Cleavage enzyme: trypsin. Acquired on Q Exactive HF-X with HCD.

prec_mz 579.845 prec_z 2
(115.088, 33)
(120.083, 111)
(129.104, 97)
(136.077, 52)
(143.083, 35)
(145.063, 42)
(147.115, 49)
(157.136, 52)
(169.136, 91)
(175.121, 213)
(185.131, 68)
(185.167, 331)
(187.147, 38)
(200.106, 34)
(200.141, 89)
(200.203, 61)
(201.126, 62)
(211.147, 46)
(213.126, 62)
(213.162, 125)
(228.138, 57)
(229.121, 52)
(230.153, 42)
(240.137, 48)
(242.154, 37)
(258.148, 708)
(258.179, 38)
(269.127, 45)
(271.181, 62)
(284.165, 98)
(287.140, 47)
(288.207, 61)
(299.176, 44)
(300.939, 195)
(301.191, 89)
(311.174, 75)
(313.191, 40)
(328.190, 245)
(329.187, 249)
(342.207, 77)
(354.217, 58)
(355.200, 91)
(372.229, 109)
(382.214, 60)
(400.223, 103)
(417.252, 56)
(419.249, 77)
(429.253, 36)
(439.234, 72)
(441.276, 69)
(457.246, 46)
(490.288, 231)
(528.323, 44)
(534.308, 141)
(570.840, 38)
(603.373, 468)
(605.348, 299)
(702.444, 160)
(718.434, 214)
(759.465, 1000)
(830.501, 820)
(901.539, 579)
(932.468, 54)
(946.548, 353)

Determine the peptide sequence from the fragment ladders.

Neutral mass 1157.675 Da (precursor m/z 579.845, 2+).

y series, read from the C-terminus, starting from water plus a proton (19.018):
y1 175.121: +156.103 = R
y2 288.207: +113.086 = L/I
y3 419.249: +131.042 = M
y4 490.288: +71.039 = A
y5 603.373: +113.085 = L/I
y6 702.444: +99.071 = V
y7 759.465: +57.021 = G
y8 830.501: +71.036 = A
y9 901.539: +71.038 = A
From the last y ion to the whole peptide (MH+): 257.14 = a mass that would fit E + K, or R + T

b series, read from the N-terminus, beginning at a proton (1.007):
b2 145.063: +144.056 = a mass that would fit G + S
b3 258.148: +113.085 = L/I
b4 329.187: +71.039 = A
b5 400.223: +71.036 = A
b6 457.246: +57.023 = G

The steps fix <144.056>LAAGVLAMLR, where a mass stands for residues that they leave open. Mass does not tell L from I, so L stands for either.

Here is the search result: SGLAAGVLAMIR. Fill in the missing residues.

144.056 Da is SG, whose residues add up to 144.053.
Its calculated mass is 1157.659 Da, and the precursor gives 1157.675.

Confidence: 99%
Assigned peaks: y7 at 759.465 | y8 at 830.501 | b3 at 258.148 | y9 at 901.539 | y5 at 603.373 | VL-CO internal at 185.167 | b4 at 329.187 | y4 at 490.288 | y1 at 175.121 | y6 at 702.444 | VL internal at 213.162 | a5 at 372.229 | b5 at 400.223 | a4 at 301.191 | y3 at 419.249 | b4-H2O at 311.174 | b6-H2O at 439.234 | LA internal at 185.131 | y2-NH3 at 271.181 | y2 at 288.207 | b5-H2O at 382.214 | AGV internal at 228.138 | LA-CO internal at 157.136 | b3-H2O at 240.137 | b6 at 457.246 | AAGV internal at 299.176 | a3 at 230.153 | b2 at 145.063 | GLAA internal at 313.191 | precursor-H2O(2+) at 570.840 | GLA internal at 242.154 | a6 at 429.253 | AA internal at 143.083 | AAG internal at 200.106 | AA-CO internal at 115.088